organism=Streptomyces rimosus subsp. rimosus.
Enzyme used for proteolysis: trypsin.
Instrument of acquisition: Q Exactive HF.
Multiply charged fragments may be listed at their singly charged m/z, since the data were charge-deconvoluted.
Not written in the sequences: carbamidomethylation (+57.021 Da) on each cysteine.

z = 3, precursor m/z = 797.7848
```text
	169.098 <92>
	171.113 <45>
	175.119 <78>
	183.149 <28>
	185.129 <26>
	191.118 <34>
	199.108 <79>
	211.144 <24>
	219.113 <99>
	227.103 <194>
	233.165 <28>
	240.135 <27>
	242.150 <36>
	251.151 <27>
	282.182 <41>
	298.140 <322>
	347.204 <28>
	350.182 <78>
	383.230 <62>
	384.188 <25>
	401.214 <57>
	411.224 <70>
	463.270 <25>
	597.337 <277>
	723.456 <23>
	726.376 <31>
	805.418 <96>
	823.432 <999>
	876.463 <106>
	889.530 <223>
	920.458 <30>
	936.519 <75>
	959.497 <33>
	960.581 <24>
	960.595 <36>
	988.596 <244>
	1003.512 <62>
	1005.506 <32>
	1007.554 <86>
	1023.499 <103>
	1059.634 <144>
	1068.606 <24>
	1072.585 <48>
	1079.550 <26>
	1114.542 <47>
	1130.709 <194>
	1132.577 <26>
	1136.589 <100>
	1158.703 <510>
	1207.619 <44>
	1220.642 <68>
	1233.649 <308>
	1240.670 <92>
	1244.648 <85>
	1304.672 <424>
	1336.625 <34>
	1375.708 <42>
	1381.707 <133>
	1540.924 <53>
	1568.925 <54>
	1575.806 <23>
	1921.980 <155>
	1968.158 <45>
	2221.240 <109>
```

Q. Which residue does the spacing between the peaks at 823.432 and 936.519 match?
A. A residue mass of 113.084, that of leucine or isoleucine (L/I), matches the observed gap of 113.087.

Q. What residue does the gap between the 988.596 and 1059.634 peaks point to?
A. The gap comes to 71.038. The residue that fits is alanine (A), residue mass 71.037.

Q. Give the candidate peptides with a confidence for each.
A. VAPLSVRPAPAVPEALPEPVPER (confidence 0.99)

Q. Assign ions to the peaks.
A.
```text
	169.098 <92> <AP internal>
	171.113 <45> <b2>
	175.119 <78> <y1>
	183.149 <28> <PL-CO internal>
	185.129 <26> <AL internal>
	191.118 <34> <?>
	199.108 <79> <PE-CO internal>
	211.144 <24> <PL internal>
	219.113 <99> <?>
	227.103 <194> <PE internal>
	233.165 <28> <?>
	240.135 <27> <APA internal>
	242.150 <36> <?>
	251.151 <27> <?>
	282.182 <41> <APL internal>
	298.140 <322> <PEA internal>
	347.204 <28> <?>
	350.182 <78> <?>
	383.230 <62> <?>
	384.188 <25> <y3-NH3>
	401.214 <57> <y3>
	411.224 <70> <PEAL internal>
	463.270 <25> <?>
	597.337 <277> <y5>
	723.456 <23> <b7>
	726.376 <31> <y6>
	805.418 <96> <y7-H2O>
	823.432 <999> <y7>
	876.463 <106> <?>
	889.530 <223> <?>
	920.458 <30> <?>
	936.519 <75> <y8>
	959.497 <33> <?>
	960.581 <24> <?>
	960.595 <36> <a10>
	988.596 <244> <b10>
	1003.512 <62> <?>
	1005.506 <32> <?>
	1007.554 <86> <y9>
	1023.499 <103> <?>
	1059.634 <144> <b11>
	1068.606 <24> <?>
	1072.585 <48> <?>
	1079.550 <26> <?>
	1114.542 <47> <?>
	1130.709 <194> <a12>
	1132.577 <26> <?>
	1136.589 <100> <y10>
	1158.703 <510> <b12>
	1207.619 <44> <?>
	1220.642 <68> <?>
	1233.649 <308> <y11>
	1240.670 <92> <?>
	1244.648 <85> <?>
	1304.672 <424> <?>
	1336.625 <34> <?>
	1375.708 <42> <?>
	1381.707 <133> <?>
	1540.924 <53> <a16>
	1568.925 <54> <b16>
	1575.806 <23> <?>
	1921.980 <155> <?>
	1968.158 <45> <?>
	2221.240 <109> <y21>
```

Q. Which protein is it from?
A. Glycosyl transferase family 2 (SRIMR7_08420, A0ABY3YVV1), residues 327 to 349.

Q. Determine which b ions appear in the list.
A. b2, b7, b10, b11, b12 and b16.

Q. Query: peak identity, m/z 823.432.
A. Peak at m/z 823.432, assigned y7: the last 7 residues (PEPVPER), charge 1+.